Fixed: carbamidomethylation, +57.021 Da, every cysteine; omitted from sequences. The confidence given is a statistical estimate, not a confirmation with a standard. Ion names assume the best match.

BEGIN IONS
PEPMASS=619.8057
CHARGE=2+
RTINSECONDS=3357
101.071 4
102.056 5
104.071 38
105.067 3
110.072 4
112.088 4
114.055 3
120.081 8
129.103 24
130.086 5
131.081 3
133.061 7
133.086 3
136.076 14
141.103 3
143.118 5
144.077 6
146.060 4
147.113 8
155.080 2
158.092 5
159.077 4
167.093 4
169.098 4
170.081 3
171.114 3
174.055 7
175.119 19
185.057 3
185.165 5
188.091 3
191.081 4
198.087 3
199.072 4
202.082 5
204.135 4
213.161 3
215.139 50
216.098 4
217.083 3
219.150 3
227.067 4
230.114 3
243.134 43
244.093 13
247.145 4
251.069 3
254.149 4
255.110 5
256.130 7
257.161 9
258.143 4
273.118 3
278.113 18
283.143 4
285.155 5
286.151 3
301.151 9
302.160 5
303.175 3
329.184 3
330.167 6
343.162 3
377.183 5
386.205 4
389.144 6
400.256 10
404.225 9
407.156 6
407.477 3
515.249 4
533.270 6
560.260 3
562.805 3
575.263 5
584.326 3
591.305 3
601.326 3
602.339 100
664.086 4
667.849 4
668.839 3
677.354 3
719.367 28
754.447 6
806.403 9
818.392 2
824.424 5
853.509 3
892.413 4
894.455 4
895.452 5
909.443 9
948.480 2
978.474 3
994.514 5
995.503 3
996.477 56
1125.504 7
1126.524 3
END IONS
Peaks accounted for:
996.477	y(8)
215.139	a(2)
243.134	b(2)
719.367	y(6)
175.119	y(1)
909.443	y(7)
404.225	y(3)
1125.504	y(9)
533.270	y(4)
407.156	int. ESW[Trp->Kynurenin]
330.167	b(3)
389.144	int. ESW[Trp->Kynurenin]-H2O
377.183	int. SW[Trp->Kynurenin]V
158.092	y(1)-NH3
102.056	E immonium
101.071	Q immonium
515.249	y(4)-H2O
112.088	R-NH3 immonium
892.413	y(7)-NH3
303.175	y(2)
978.474	y(8)-H2O
286.151	y(2)-NH3
Candidate peptides:
1. IESW[Trp->Kynurenin]VSETQR (probable)
Modifications: oxidation to kynurenine on W4; Formula: C52H83N15O20; Calculated mass: 1237.5939 Da; Precursor mass error: +2.4 ppm; Intensity explained: 36%; Cleavages seen: 8 of 9; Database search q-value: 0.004; Protein: Selenocysteine insertion sequence-binding protein 2-like (SECISBP2L, Q93073); Protein positions: 1017-1026; Taxon: Homo sapiens; Neutral mass: 1237.597 Da

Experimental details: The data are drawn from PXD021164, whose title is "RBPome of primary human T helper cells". Sample: Homo sapiens. Sample conditions: material: CD4+ T helper cells (TH0 culture); treatment: UV crosslinking; extract: oligo-dT RNA interactome capture eluate, RNase treated. For digestion, trypsin was used. Spectra from Q Exactive HF, fragmentation method HCD.